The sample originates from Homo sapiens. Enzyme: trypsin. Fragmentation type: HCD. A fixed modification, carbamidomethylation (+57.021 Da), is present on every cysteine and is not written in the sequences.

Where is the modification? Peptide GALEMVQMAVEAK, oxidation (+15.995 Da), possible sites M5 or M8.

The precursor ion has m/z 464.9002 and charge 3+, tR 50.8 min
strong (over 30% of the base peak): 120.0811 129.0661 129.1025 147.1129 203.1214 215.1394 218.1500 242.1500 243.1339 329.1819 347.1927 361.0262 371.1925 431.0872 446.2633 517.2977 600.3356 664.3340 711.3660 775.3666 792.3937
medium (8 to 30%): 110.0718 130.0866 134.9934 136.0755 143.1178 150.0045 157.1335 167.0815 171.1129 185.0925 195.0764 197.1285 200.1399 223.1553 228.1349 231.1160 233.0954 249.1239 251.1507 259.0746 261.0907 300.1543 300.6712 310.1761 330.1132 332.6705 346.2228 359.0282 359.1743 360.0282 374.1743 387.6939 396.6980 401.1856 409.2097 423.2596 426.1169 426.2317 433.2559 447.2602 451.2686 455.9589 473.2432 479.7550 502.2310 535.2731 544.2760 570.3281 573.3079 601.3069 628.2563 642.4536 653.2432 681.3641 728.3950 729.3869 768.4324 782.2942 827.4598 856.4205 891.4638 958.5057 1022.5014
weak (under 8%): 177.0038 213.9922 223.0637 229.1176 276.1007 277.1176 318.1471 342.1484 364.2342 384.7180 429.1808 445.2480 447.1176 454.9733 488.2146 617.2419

The residue carrying it is M8: GALEMVQM[+15.9949]AVEAK. y6 at 664.3340, y7 at 792.3937 and y8 at 891.4638 can be explained by M8 but not by M5.

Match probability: 0.99
Assigned peaks: {"b2": 129.0661, "y1-H2O": 129.1025, "y1-NH3": 130.0866, "y1": 147.1129, "y2-H2O": 200.1399, "y2": 218.1500, "b3": 242.1500, "int. AVE": 300.1543, "y6-CH4SO 2+": 300.6712, "int. M[+15.9949]AV": 318.1471, "y3-H2O": 329.1819, "y6 2+": 332.6705, "y3": 347.1927, "int. MVQ": 359.1743, "b4": 371.1925, "int. LEM": 374.1743, "y7-H2O 2+": 387.6939, "y7 2+": 396.6980, "y4": 446.2633, "int. LEMV": 473.2432, "int. EMVQ": 488.2146, "b5": 502.2310, "y5": 517.2977, "a6": 573.3079, "y6-CH4SO": 600.3356, "b6": 601.3069, "y6": 664.3340, "y7-CH4SO": 728.3950, "y7-NH3": 775.3666, "y7": 792.3937, "y8-CH4SO": 827.4598, "y8": 891.4638, "y9-CH4SO": 958.5057, "y9": 1022.5014}